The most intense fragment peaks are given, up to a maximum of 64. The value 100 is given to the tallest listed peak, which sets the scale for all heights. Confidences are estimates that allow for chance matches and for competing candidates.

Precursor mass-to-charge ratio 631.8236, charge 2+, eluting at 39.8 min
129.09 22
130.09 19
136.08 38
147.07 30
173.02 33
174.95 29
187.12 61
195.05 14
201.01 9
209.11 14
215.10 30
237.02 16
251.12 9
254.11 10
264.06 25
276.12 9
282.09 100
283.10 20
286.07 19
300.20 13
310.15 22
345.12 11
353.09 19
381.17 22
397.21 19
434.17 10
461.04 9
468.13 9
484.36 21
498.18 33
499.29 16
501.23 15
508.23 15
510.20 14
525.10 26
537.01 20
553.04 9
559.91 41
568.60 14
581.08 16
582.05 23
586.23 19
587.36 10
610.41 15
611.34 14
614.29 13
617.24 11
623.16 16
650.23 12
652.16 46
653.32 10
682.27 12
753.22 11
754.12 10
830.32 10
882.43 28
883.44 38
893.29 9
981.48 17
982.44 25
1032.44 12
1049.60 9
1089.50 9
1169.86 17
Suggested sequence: SGHVEAAITSYK
Chance of being right: 0.99
Mods: none | Elemental formula: C55H87N15O19 | Calculated mass: 1261.6303 Da | Bonds covered: 10 of 11 | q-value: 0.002 | Measured neutral mass: 1261.633 Da | Order not shown by the fragments: S1-G2
Annotation: y1 = 147.07, y2 = 310.15, y3 = 397.21, y4 = 498.18, y5 = 611.34, y6 = 682.27, y8 = 882.43, y9 = 981.48, y10++ = 559.91, b3 = 282.09, b4 = 381.17, b5 = 510.20, b7 = 652.16, y1-H2O = 129.09, b3-H2O = 264.06, a3 = 254.11, a4 = 353.09, Y immonium = 136.08, b7 iso1 = 653.32

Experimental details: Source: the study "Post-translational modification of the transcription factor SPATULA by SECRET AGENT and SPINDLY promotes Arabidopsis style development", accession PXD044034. The analysed material came from Arabidopsis thaliana. The sample: material: inflorescence. Protein cleavage by trypsin. Recorded with HCD fragmentation (instrument: Orbitrap Fusion). Expect fragment mass errors of up to 0.5 m/z.